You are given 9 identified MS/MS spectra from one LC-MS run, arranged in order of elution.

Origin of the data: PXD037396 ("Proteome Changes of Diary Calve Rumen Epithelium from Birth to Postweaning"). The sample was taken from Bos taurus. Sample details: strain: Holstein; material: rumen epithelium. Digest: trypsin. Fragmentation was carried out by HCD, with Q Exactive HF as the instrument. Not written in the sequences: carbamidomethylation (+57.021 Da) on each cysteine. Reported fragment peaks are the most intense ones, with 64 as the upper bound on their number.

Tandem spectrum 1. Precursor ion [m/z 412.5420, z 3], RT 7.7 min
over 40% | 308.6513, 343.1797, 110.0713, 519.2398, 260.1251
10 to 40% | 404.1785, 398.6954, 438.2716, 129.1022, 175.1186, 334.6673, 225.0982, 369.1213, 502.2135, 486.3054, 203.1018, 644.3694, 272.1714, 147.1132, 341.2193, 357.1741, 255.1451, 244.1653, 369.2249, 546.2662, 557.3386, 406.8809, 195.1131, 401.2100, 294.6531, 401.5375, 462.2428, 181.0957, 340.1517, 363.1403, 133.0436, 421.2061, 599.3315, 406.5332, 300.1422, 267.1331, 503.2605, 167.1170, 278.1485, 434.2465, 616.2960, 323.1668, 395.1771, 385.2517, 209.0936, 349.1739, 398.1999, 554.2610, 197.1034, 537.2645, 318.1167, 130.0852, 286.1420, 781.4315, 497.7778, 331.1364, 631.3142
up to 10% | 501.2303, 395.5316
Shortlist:
  TEHSHSATLPR (99%)
Peak annotations: y1 (175.12); y2 (272.17); y3 (385.25); y4 (486.31); y5 (557.34); y6 (644.37); y7 (781.43); y9(2+) (503.26); y2-NH3 (255.15); b6-H2O(2+) (331.14); a2 (203.10); p-H2O(3+) (406.53); int. SAT (260.13); imm H (110.07)

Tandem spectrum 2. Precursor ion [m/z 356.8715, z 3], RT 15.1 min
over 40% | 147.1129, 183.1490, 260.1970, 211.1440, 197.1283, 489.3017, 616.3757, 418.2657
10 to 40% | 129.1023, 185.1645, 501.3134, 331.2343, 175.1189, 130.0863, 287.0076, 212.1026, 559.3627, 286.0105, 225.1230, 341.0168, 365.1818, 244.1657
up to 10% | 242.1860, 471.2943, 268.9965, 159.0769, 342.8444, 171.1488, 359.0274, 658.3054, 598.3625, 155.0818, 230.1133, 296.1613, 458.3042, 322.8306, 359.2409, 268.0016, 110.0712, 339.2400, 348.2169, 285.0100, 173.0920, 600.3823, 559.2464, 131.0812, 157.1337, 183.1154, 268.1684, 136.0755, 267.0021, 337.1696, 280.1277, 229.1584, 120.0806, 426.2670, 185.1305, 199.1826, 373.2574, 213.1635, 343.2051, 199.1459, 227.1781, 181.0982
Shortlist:
  LVVVVHSCR (90%)
Peak annotations: y1 (175.12); y4 (559.25); y4(2+) (280.13); y5 (658.31); b2 (213.16); a2 (185.16); imm H (110.07)

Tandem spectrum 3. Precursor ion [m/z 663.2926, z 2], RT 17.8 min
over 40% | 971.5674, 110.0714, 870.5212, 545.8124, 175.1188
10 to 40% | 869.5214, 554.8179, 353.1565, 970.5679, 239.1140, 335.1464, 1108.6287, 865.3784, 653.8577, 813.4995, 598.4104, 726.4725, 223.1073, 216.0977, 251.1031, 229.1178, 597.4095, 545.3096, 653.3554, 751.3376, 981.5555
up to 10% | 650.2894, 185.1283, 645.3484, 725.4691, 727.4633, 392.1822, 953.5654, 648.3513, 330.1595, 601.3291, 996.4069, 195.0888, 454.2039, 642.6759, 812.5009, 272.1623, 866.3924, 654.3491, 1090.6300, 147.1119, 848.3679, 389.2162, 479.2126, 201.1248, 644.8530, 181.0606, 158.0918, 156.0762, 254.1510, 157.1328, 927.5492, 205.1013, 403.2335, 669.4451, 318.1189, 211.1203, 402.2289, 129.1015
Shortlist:
  LDTMNTTCVDR (90%)
Peak annotations: y1 (175.12); y3 (389.22); y5 (650.29); y6 (751.34); y7 (865.38); y8 (996.41); b2 (229.12); b3 (330.16); y1-NH3 (158.09); y7-NH3 (848.37); a2 (201.12)

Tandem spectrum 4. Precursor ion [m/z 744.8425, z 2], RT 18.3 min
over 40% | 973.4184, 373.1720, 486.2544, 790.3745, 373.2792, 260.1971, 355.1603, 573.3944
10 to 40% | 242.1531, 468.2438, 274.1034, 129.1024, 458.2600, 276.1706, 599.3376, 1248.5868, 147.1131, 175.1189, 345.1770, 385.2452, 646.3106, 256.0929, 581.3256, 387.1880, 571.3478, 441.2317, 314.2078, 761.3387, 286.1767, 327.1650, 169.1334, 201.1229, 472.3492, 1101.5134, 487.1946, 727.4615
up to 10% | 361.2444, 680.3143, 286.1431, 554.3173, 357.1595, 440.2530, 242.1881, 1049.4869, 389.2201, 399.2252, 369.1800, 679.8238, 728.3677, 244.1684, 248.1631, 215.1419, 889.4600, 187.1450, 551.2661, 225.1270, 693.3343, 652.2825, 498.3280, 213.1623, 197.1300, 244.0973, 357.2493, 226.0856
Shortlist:
  QDPVCVPPTSCTK (90%)
Peak annotations: y1 (147.11); y2 (248.16); y6 (693.33); y7 (790.37); y8 (889.46); y9 (1049.49); b2 (244.10); y1-H2O (129.10); y7-NH3(2+) (387.19); b2-H2O (226.09)

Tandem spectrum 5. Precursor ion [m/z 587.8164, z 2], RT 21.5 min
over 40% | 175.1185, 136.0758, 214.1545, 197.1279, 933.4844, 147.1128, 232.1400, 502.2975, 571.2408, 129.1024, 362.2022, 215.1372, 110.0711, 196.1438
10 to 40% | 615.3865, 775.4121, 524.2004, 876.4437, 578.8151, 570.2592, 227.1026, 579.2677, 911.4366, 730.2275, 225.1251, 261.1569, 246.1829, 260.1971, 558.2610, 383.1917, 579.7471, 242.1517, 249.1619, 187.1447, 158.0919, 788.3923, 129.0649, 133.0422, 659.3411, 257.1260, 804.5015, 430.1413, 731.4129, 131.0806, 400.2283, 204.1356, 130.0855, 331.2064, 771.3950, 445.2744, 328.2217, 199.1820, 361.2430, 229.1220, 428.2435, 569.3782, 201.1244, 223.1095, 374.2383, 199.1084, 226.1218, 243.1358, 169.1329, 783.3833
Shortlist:
  QIGTCLGAQVK (99%)
Peak annotations: y1 (147.11); y2 (246.18); y3 (374.24); y4 (445.27); y5 (502.30); y6 (615.39); y7 (775.41); y8 (876.44); y9 (933.48); b2 (242.15); y1-H2O (129.10); y1-NH3 (130.09); y4-NH3 (428.24); y5-NH3(2+) (243.14); b2-NH3 (225.13); b4-NH3 (383.19); b8-H2O (783.38); b9-H2O (911.44); a2 (214.15); p-H2O(2+) (578.82); int. GAQ (257.13); imm C(cam) (133.04)

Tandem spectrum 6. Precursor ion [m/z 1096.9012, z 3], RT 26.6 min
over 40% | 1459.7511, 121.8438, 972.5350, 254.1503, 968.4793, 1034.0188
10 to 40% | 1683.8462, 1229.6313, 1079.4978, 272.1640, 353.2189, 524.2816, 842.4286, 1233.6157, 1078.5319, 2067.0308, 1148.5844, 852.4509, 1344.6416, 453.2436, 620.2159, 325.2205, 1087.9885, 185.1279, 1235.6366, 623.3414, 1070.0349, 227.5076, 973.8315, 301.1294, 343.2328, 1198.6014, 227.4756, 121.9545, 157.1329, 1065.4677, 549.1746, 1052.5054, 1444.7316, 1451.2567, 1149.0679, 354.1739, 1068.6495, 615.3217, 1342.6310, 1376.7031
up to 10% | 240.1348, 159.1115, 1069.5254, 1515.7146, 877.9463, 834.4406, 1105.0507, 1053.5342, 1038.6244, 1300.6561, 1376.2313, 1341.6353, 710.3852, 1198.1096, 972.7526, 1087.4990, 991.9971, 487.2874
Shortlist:
  LASVPAGGAVAVSAAPGSAAPAAGSAPAAAEEKKEEK (90%)
Peak annotations: y11 (1229.63); y11(2+) (615.32); y12 (1300.66); y14 (1444.73); y17 (1683.85); y17(2+) (842.43); y18(2+) (877.95); y22 (2067.03); y22(2+) (1034.02); y23(2+) (1069.53); y24(2+) (1105.05); y25(2+) (1148.58); y26(2+) (1198.11); y27(2+) (1233.62); y33(2+) (1459.75); b2 (185.13); b3 (272.16); y33-NH3(2+) (1451.26); b3-H2O (254.15); b4-H2O (353.22); a2 (157.13); int. AAP (240.13); int. PAGGA (354.17); int. PAGGAV (453.24); y23(2+) iso1 (1070.03); y26(2+) iso1 (1198.60)

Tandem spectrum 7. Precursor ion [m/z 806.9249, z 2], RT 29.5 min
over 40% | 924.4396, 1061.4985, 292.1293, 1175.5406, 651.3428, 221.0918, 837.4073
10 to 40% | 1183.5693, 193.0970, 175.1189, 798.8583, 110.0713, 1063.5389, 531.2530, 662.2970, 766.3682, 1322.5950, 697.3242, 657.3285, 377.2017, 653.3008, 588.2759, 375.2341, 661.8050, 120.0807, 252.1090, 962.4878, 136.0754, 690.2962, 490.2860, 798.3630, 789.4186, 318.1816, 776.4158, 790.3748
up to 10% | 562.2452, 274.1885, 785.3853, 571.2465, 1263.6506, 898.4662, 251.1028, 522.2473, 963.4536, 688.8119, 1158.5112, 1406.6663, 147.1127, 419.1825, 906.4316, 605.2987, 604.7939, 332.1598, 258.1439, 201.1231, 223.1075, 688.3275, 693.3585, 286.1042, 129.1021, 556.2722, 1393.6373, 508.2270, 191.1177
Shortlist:
  YSVSITWGGHHIQK (90%)
Peak annotations: y1 (147.11); y7 (776.42); y8 (962.49); y9 (1063.54); y11 (1263.65); b2 (251.10); b6 (651.34); b7 (837.41); y1-H2O (129.10); y2-NH3 (258.14); b3-H2O (332.16); a2 (223.11); imm H (110.07); imm Y (136.08)
Further peaks fit a co-eluting peptide: GYAFNHSADFETVR (2+, m/z 807.37): y1 (175.12); b2 (221.09); y2 (274.19); b3 (292.13); y3 (375.23); b6 (690.30); y6 (766.37); y8 (924.44); y9 (1061.50); y10 (1175.54); y12 (1393.64)

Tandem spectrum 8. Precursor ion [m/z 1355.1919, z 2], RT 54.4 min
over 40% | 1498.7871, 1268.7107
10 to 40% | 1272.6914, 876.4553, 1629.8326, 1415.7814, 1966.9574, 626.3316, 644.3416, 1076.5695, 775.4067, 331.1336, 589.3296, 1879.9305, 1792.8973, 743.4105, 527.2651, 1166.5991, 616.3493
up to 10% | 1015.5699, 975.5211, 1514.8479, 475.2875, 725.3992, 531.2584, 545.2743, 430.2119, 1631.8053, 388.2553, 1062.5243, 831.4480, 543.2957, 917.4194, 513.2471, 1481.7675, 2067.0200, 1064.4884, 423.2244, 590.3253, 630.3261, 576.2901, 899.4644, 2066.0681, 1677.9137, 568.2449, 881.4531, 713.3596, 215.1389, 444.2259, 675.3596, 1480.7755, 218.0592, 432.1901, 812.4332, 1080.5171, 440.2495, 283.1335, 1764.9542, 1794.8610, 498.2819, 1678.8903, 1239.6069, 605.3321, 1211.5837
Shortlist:
  TLYPGQGNNSYVFPGVALGVVACGLR (90%)
Peak annotations: y5 (576.29); y6 (675.36); y8 (831.45); y10 (1015.57); y13 (1268.71); y14 (1415.78); y15 (1514.85); y16 (1677.91); y17 (1764.95); y23(2+) (1166.60); b2 (215.14); y24-NH3(2+) (1239.61)

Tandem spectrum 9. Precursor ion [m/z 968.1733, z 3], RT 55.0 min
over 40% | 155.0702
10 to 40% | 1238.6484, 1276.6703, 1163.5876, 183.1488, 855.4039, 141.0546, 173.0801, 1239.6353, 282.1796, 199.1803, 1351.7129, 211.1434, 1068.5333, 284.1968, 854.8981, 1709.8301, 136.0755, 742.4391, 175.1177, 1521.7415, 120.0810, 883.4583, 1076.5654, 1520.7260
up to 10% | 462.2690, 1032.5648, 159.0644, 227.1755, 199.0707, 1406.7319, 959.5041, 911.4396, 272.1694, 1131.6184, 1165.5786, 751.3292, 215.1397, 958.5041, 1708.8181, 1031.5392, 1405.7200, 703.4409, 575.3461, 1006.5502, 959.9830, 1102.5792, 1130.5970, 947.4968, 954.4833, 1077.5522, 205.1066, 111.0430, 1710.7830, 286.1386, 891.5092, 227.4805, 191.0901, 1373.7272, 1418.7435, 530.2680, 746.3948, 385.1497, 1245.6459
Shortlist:
  TTPIAMSFAQFENLLGINAHTEDLLR (90%)
Peak annotations: y1 (175.12); y6 (746.39); y7 (883.46); y8 (954.48); y9 (1068.53); y11 (1238.65); y12 (1351.71); y22(2+) (1245.65); y10-H2O (1163.59); imm F (120.08)